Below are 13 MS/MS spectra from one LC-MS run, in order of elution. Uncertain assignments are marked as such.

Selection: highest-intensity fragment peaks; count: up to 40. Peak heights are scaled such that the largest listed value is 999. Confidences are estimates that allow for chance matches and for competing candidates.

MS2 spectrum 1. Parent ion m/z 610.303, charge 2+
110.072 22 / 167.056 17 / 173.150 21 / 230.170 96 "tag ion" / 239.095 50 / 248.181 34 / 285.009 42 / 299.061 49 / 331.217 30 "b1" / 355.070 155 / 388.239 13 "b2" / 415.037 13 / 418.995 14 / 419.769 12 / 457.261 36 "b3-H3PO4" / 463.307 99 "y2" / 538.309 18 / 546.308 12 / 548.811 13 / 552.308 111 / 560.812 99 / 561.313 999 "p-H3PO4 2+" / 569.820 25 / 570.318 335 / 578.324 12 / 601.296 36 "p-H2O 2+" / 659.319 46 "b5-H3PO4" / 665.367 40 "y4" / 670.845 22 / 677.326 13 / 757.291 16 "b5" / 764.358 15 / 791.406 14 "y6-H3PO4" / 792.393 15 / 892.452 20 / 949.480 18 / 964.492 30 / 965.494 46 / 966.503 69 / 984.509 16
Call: [TMT6plex]-TGS[Phospho]SDSK[TMT6plex] (0.95)
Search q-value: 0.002

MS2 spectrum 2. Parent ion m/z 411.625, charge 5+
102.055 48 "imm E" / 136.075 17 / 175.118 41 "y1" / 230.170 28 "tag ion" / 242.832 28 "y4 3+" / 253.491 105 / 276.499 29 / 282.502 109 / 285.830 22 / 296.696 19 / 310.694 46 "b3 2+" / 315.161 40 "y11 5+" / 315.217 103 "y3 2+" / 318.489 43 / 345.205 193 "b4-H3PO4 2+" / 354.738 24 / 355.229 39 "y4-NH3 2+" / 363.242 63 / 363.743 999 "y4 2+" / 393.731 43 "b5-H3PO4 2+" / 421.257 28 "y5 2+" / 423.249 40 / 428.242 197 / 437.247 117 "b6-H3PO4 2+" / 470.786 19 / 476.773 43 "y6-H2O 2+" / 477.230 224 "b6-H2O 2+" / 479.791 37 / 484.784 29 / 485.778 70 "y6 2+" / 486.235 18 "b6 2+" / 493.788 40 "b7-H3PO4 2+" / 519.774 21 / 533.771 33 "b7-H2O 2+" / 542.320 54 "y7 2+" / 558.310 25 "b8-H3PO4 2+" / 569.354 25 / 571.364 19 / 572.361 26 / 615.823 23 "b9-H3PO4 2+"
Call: [TMT6plex]-RPHS[Phospho]PSLEDPPK[TMT6plex]R (0.99)
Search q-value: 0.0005

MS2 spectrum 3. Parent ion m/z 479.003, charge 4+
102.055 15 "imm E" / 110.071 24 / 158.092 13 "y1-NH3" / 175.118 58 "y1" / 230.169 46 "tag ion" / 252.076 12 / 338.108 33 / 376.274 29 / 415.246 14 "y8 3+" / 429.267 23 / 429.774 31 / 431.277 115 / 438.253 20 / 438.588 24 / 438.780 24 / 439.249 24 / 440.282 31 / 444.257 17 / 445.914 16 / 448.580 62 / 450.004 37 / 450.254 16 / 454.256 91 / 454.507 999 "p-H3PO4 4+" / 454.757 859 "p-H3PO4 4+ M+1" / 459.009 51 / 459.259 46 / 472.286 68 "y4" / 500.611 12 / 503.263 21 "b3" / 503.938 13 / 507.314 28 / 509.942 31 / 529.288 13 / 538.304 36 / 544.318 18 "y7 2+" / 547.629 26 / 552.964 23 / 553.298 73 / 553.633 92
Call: [TMT6plex]-GSES[Phospho]REK[TMT6plex]EPSLR (0.75) / [TMT6plex]-GS[Phospho]ESREK[TMT6plex]EPSLR (0.10)
The doubt is over which residue is modified.

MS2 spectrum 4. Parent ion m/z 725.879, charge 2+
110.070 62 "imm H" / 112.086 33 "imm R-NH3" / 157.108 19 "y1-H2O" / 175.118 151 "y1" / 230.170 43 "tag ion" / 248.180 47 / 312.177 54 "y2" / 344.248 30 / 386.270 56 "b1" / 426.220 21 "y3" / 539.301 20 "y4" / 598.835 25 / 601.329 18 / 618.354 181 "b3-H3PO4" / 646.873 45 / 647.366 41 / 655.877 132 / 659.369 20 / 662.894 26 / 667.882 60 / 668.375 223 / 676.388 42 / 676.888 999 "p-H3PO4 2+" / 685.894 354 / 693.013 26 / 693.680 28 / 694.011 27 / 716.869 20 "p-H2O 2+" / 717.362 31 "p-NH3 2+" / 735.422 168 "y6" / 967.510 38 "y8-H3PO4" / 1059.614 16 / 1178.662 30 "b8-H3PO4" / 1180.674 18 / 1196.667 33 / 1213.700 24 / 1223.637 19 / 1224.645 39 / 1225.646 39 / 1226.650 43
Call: [TMT6plex]-RYS[Phospho]PVLNHR (0.99)
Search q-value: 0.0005

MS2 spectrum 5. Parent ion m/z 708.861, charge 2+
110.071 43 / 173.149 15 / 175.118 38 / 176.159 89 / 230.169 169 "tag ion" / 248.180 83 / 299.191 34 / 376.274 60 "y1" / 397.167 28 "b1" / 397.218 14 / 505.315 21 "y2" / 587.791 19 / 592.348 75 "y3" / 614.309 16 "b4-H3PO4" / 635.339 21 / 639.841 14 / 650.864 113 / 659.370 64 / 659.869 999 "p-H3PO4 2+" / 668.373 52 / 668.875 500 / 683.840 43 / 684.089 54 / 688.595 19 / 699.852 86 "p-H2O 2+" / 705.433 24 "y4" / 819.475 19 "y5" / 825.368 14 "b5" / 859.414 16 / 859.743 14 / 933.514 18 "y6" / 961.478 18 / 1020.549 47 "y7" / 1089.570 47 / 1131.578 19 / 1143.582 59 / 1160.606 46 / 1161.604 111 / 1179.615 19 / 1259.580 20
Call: [TMT6plex]-S[Phospho]SNNISEK[TMT6plex] (0.99)
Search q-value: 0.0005

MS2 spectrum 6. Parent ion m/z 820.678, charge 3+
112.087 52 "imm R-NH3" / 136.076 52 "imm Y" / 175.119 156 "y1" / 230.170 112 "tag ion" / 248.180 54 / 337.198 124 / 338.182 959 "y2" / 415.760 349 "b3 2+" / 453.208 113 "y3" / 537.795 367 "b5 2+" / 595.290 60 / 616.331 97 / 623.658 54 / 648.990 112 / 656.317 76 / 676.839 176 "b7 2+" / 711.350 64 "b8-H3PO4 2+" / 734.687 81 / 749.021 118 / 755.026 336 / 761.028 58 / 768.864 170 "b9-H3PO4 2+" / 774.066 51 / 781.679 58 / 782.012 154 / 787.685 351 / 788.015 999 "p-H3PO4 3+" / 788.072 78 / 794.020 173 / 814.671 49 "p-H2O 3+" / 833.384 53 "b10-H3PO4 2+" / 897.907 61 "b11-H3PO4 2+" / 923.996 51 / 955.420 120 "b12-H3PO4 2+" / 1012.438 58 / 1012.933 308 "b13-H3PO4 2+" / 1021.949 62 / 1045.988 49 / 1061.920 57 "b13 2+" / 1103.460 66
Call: [TMT6plex]-K[TMT6plex]QDEDYDS[Phospho]DEEDDYR (0.99)

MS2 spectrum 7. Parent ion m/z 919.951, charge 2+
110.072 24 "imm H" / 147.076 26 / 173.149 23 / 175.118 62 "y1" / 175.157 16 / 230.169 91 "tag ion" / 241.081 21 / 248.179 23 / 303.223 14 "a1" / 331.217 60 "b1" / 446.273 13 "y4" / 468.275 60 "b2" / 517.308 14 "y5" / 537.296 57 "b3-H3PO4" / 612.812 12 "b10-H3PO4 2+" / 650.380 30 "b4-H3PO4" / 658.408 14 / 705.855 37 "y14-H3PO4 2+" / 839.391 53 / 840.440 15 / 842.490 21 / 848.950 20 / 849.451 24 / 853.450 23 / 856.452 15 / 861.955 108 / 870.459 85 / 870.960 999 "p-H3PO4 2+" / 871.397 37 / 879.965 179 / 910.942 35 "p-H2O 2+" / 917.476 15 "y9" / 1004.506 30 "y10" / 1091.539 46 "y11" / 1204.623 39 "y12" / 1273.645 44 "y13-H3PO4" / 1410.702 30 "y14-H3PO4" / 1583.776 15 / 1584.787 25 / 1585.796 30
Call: [TMT6plex]-THS[Phospho]LSSSQNAASALR (0.99)
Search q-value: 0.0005

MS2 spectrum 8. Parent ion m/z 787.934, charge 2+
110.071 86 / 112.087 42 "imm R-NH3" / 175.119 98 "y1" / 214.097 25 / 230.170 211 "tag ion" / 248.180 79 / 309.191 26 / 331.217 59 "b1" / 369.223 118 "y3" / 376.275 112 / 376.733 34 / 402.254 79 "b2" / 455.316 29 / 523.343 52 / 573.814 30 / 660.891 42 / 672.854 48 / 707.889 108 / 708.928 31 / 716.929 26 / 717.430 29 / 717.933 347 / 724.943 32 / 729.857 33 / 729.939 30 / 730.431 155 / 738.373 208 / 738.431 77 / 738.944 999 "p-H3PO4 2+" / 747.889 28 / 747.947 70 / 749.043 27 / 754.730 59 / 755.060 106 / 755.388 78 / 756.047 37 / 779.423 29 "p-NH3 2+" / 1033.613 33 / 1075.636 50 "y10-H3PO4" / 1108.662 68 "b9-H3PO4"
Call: [TMT6plex]-TAPVITARS[Phospho]PPR (0.85) / something else (0.15)
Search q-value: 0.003

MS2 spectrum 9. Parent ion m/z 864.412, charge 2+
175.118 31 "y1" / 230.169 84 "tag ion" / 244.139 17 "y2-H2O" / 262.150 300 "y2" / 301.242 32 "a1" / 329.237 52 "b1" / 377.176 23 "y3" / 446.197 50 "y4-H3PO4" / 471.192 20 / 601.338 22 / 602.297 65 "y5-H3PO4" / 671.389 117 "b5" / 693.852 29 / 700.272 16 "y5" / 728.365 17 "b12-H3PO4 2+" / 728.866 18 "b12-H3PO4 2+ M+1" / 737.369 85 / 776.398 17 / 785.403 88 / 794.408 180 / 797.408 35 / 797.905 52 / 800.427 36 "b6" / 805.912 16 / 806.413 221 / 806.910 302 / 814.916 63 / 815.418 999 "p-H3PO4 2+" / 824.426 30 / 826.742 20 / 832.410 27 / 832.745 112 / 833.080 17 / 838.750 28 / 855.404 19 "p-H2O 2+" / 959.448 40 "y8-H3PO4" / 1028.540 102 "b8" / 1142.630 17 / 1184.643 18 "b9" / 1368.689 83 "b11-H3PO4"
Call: [TMT6plex]-VGGLDEIDRS[Phospho]DSR (0.98)
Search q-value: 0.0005

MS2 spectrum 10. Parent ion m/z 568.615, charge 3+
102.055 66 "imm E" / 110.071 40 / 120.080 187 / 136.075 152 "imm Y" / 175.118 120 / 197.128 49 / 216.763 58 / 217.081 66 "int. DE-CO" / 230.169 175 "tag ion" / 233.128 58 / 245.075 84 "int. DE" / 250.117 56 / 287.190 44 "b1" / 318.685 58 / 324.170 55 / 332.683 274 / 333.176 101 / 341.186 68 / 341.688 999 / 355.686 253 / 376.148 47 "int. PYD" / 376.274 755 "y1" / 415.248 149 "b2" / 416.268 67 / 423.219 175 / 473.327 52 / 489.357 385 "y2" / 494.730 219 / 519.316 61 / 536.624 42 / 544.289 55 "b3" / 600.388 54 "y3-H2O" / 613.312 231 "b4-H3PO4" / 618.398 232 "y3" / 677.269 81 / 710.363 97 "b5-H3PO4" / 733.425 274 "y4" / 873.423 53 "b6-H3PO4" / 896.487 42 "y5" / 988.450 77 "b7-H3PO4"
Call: [TMT6plex]-GQES[Phospho]PYDELK[TMT6plex] (0.99)

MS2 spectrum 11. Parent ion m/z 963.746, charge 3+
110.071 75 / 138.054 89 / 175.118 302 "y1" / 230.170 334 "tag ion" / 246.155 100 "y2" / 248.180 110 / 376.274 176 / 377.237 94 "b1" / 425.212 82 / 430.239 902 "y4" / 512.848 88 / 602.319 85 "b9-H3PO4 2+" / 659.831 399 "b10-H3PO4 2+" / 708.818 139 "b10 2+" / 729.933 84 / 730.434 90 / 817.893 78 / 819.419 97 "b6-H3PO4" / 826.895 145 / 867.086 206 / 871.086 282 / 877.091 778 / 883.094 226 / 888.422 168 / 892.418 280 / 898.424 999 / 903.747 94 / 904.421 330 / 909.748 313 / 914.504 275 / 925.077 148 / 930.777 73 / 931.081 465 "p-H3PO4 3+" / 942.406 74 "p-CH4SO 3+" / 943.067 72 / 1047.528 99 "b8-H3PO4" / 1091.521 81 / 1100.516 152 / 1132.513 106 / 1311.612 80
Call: [TMT6plex]-FQS[Phospho]TGSLDRDPSEM[Oxidation]ELSSS[Phospho]PSAR (0.40) / [TMT6plex]-FQSTGS[Phospho]LDRDPSEM[Oxidation]ELSSS[Phospho]PSAR (0.15) / [TMT6plex]-FQST[Phospho]GSLDRDPSEM[Oxidation]ELSSS[Phospho]PSAR (0.10) / [TMT6plex]-FQS[Phospho]TGSLDRDPSEM[Oxidation]ELS[Phospho]SSPSAR (0.05) / something else (0.30)
The doubt is over which residue is modified.

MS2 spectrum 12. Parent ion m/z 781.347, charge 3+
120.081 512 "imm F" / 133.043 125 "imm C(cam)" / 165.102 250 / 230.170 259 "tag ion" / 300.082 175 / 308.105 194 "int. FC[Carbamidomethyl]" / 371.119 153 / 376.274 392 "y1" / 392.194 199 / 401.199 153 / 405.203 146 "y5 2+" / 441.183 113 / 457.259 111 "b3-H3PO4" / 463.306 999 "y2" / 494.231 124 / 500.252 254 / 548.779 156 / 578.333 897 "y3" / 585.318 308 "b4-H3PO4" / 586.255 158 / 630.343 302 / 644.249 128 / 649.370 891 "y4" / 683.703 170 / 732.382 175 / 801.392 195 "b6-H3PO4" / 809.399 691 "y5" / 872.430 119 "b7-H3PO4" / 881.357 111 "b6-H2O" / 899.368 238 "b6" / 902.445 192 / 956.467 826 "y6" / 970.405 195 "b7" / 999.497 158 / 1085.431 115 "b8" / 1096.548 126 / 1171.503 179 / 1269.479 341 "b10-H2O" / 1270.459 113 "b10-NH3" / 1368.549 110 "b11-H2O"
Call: [TMT6plex]-SAS[Phospho]QSEADDSVFC[Carbamidomethyl]ADSK[TMT6plex] (0.55) / [TMT6plex]-S[Phospho]ASQSEADDSVFC[Carbamidomethyl]ADSK[TMT6plex] (0.35)
The doubt is over which residue is modified.

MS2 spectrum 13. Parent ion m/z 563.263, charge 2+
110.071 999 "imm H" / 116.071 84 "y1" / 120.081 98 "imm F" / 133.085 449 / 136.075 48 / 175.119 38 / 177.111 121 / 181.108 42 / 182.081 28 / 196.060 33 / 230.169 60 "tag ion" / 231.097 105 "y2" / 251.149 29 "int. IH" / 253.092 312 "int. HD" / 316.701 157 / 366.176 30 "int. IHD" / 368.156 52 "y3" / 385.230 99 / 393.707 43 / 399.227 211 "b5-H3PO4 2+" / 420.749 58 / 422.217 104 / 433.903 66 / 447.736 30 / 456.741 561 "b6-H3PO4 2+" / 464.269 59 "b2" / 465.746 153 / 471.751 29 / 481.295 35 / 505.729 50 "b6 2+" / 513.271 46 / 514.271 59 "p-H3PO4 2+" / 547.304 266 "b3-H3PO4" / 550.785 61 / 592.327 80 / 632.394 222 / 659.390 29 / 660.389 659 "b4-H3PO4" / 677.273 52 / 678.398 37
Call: [TMT6plex]-SFT[Phospho]IHDP (0.90) / [TMT6plex]-S[Phospho]FTIHDP (0.05)
The doubt is over which residue is modified.
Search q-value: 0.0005

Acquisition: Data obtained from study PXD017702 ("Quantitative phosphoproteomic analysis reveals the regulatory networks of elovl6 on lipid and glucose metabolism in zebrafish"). Origin (species): Danio rerio. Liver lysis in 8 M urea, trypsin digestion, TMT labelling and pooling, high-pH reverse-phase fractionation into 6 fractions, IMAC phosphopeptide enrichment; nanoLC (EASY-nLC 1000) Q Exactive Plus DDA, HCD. Sample conditions: material: liver; extract: IMAC phosphopeptide enrichment; tmt mix: wild type and elovl6 knockout livers. Enzymatic digestion was performed using trypsin. Instrument and fragmentation method: Q Exactive Plus, HCD.